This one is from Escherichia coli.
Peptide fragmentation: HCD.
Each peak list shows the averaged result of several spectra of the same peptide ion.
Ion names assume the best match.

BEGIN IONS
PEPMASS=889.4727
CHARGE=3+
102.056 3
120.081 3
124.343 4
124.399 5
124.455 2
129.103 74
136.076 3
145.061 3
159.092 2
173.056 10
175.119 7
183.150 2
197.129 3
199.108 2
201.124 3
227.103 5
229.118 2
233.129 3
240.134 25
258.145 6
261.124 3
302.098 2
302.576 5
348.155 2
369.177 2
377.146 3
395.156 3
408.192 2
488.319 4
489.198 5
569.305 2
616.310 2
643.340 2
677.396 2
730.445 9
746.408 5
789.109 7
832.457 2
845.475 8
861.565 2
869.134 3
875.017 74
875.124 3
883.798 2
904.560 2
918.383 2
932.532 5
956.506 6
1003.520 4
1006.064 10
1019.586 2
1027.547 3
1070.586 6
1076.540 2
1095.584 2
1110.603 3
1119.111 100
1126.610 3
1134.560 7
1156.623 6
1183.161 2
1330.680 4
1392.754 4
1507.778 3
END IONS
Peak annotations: 102.056 -> imm E; 120.081 -> imm F; 145.061 -> a1; 173.056 -> b1; 175.119 -> y1; 197.129 -> internal PV; 199.108 -> internal PE-CO; 201.124 -> internal TV; 227.103 -> internal PE; 229.118 -> internal DL; 240.134 -> internal EK-H2O; 258.145 -> internal EK; 302.098 -> b2; 488.319 -> y4; 489.198 -> internal PEFD; 730.445 -> y6; 746.408 -> y19(3+); 789.109 -> y20(3+); 845.475 -> y7; 875.017 -> y15(2+); 883.798 -> parent-NH3(3+); 918.383 -> b7; 932.532 -> y16(2+); 1006.064 -> y17(2+); 1070.586 -> y18(2+); 1110.603 -> y19-NH3(2+); 1119.111 -> y19(2+); 1156.623 -> y10; 1183.161 -> y20(2+)
Matches:
1. (carb)-EEKPEFDPILLRPVDDLELTVR [0.99]
Formula: C119H192N30O39; Intensity explained: 65%; Cleavages seen: 12 of 21; Protein's organism: Escherichia coli; Stretches of unproven order: P8-R12, P13-D15, L17-E18, L19-V21